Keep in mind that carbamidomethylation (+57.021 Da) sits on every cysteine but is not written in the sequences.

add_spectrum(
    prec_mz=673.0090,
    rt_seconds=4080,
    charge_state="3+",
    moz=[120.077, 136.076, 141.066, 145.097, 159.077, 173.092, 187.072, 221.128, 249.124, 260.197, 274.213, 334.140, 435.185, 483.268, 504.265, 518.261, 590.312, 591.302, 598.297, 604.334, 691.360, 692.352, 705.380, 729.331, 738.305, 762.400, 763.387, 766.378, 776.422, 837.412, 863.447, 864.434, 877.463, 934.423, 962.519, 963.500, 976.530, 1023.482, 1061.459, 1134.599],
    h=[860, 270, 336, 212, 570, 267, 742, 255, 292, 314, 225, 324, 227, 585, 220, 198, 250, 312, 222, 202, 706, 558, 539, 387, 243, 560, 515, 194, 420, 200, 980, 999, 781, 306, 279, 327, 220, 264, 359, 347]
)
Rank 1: GEFTGTYITAVTATSNE[Methyl]IK
Confidence: low
Other candidates: GEFTGTYITAVTATSNEIK[Methyl] [very low]
These differ only in where the modification sits.
Fragment assignments (top candidate): y8 877.46 | b2 187.07 | a2 159.08 | y6 705.38 | y7 776.42 | b3 334.14 | y2 260.20 | Y immonium 136.08 | b10-H2O 1023.48 | b7-H2O 738.31 | b4 435.19 | y9 976.53 | y5 604.33

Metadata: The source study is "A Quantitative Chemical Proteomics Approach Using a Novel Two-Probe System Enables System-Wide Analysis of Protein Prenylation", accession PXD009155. Organisms in this study: Homo sapiens and Mus musculus. Digestion enzyme: trypsin. The instrument was Q Exactive.